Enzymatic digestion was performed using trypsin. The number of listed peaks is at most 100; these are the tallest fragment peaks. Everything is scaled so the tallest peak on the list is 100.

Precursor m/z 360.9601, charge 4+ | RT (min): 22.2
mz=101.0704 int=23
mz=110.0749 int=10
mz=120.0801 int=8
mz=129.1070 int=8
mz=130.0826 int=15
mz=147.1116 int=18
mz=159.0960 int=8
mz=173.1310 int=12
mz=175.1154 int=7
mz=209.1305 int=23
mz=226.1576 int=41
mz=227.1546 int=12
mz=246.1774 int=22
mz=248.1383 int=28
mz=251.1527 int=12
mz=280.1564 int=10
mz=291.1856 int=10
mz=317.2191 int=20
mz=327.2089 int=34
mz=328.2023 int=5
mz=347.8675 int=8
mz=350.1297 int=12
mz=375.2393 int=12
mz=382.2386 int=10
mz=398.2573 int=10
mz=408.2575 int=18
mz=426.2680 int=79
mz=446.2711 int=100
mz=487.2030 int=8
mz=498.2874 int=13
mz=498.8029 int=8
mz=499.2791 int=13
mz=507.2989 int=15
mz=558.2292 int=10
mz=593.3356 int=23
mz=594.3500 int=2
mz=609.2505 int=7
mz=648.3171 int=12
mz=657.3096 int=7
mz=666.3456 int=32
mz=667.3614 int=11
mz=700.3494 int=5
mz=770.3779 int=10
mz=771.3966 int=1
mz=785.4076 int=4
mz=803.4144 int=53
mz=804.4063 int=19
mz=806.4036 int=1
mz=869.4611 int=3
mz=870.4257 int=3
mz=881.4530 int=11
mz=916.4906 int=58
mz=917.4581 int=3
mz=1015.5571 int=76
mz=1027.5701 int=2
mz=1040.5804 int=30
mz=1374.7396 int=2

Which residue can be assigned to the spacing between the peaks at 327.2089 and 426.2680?
Observed 99.0591, residue mass 99.0684, matched to valine (V).

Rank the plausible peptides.
KPTVVLHGYEAVK
Probability: 99%

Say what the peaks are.
147.1116 y1
209.1305 b2-NH3
226.1576 b2
246.1774 y2
251.1527 internal-LH
317.2191 y3
327.2089 b3
408.2575 b4-H2O
426.2680 b4
498.2874 b9++
499.2791 y9-H2O++
666.3456 y6
785.4076 y7-H2O
803.4144 y7
916.4906 y8
1015.5571 y9

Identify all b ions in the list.
b2, b3, b4 and b9.

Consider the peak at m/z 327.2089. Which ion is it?
That's b3 at m/z 327.2089, in other words the first 3 residues (KPT), charge 1+.